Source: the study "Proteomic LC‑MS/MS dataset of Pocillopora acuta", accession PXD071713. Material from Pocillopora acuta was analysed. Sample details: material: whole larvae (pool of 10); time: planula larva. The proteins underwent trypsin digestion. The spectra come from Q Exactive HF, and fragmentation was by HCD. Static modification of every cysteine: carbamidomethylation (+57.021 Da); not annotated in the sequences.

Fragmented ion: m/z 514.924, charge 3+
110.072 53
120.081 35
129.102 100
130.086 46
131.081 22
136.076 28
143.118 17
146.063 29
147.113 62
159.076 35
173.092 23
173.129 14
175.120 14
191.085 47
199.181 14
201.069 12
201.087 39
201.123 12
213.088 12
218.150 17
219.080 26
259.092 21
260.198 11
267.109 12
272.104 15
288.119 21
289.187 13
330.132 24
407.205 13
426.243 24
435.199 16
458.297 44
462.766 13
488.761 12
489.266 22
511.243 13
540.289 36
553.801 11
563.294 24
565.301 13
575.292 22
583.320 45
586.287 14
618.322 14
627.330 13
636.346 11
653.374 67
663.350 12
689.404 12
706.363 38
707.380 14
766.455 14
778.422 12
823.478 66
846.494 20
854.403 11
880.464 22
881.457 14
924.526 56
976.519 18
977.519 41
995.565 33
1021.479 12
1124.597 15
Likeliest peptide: MSAEEATGILNHAAK (confidence 99%)
Modifications: none; Molecular formula: C64H107N19O23S; Calculated monoisotopic mass: 1541.7508 Da; Explained intensity: 62%; Bond coverage: 14 of 14; Residues whose order the peaks leave open: none
Ions assigned:
m/z 110.072: imm. H
m/z 129.102: y1-H2O
m/z 130.086: y1-NH3
m/z 131.081: internal-SA-CO
m/z 147.113: y1
m/z 159.076: internal-SA
m/z 173.092: internal-AT
m/z 191.085: a2
m/z 201.069: b2-H2O
m/z 201.087: internal-AE
m/z 201.123: y2-NH3
m/z 218.150: y2
m/z 219.080: b2
m/z 259.092: internal-EE
m/z 272.104: b3-H2O
m/z 288.119: internal-SAE
m/z 289.187: y3
m/z 330.132: internal-AEE
m/z 426.243: y4
m/z 462.766: y9++
m/z 540.289: y5
m/z 553.801: y11-H2O++
m/z 618.322: y12-H2O++
m/z 627.330: y12++
m/z 636.346: y6-NH3
m/z 653.374: y6
m/z 706.363: y14++
m/z 766.455: y7
m/z 823.478: y8
m/z 924.526: y9
m/z 995.565: y10
m/z 1124.597: y11